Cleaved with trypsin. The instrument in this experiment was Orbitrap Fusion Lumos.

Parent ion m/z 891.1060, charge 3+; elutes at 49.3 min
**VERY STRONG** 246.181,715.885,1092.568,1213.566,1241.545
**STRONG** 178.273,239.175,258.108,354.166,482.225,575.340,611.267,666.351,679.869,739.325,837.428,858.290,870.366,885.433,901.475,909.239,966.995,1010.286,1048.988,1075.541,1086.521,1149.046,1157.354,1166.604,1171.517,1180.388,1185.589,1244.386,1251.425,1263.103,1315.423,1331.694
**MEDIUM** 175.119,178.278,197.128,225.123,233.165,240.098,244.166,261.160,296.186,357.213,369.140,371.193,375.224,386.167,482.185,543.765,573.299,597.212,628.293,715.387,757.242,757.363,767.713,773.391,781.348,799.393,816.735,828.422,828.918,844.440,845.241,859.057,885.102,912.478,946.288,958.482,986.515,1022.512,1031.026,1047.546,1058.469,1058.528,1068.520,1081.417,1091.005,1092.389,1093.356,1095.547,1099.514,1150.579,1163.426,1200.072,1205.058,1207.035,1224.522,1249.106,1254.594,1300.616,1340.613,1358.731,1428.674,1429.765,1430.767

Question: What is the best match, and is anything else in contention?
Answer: [Gln->pyro-Glu]-QLEQEQMKQDVPSFRPGDTVEVK
ID confidence: near certain

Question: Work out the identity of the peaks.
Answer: 197.128 a2+, 225.123 b2+, 240.098 internal EQ-H2O, 246.181 y2+, 258.108 internal EQ, 354.166 b3+, 357.213 y3-H2O+, 371.193 internal LEQ, 375.224 y3+, 386.167 internal QEQ, 482.225 b4+, 575.340 y5+, 611.267 b5+, 666.351 y12++, 715.885 y13++, 739.325 b6+, 773.391 y14++, 828.422 y15-H2O++, 828.918 y15-NH3++, 837.428 y15++, 844.440 y8+, 870.366 b7+, 885.102 precursor-H2O+++, 885.433 precursor-NH3+++, 901.475 y16++, 958.482 y17-NH3++, 966.995 y17++, 1022.512 y18-NH3++, 1031.026 y18++, 1048.988 b18++, 1091.005 b19-NH3++, 1095.547 y19++, 1099.514 b19++, 1149.046 b20++, 1150.579 y20-H2O++, 1205.058 b21-NH3++, 1213.566 b21++, 1224.522 b10-NH3+, 1241.545 b10+, 1254.594 b22-NH3++, 1263.103 b22++, 1331.694 y12+, 1340.613 b11+, 1430.767 y13+

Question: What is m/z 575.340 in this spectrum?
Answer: Ion: y5+. m/z: 575.340. Corresponds to the last 5 residues (TVEVK), charge 1+.